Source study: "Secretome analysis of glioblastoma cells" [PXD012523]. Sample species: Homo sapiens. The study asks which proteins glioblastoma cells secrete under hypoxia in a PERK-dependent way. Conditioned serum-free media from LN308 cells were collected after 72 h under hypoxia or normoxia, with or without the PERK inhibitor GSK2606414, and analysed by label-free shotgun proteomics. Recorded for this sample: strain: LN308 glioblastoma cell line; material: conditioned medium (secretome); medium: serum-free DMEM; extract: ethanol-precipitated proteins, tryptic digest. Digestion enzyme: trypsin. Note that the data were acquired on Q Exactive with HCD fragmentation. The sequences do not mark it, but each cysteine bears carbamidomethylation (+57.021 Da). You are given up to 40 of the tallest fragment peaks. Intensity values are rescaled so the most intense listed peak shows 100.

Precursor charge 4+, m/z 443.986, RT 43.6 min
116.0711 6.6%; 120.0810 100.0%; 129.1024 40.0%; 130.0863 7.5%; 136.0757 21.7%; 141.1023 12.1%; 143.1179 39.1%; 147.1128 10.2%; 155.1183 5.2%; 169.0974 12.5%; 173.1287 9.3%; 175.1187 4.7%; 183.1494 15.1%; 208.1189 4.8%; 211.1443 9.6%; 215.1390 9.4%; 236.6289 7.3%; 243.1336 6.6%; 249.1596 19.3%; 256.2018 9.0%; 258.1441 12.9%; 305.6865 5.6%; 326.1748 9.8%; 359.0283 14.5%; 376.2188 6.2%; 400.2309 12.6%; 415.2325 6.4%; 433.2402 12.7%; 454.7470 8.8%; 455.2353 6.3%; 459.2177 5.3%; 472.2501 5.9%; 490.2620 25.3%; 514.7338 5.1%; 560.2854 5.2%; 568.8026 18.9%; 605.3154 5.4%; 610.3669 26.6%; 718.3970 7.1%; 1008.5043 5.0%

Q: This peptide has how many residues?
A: 15 residues in total.

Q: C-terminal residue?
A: K = lysine.

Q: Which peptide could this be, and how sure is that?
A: KYYKVEPLDFGGTQK
Estimated confidence: 99%

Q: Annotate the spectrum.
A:
* 120.08 = immonium F
* 129.10 = y(1)-H2O
* 130.09 = y(1)-NH3
* 136.08 = immonium Y
* 147.11 = y(1)
* 183.15 = internal PL-CO
* 208.12 = y(4)-H2O++
* 211.14 = internal PL
* 236.63 = y(5)-H2O++
* 258.14 = y(2)-NH3
* 376.22 = y(3)
* 415.23 = y(4)-H2O
* 433.24 = y(4)
* 454.75 = b(7)++
* 472.25 = y(5)-H2O
* 490.26 = y(5)
* 560.29 = b(9)-NH3++
* 568.80 = b(9)++

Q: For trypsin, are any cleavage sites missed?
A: Count: 2. Location: after K1 and K4.

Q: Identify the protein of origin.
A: Beta-hexosaminidase subunit beta (HEXB, P07686), residues 462 to 476.

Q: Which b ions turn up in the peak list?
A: b7 and b9.

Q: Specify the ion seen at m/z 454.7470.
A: m/z 454.7470 is labelled b(7)++, which refers to the first 7 residues (KYYKVEP), charge 2+.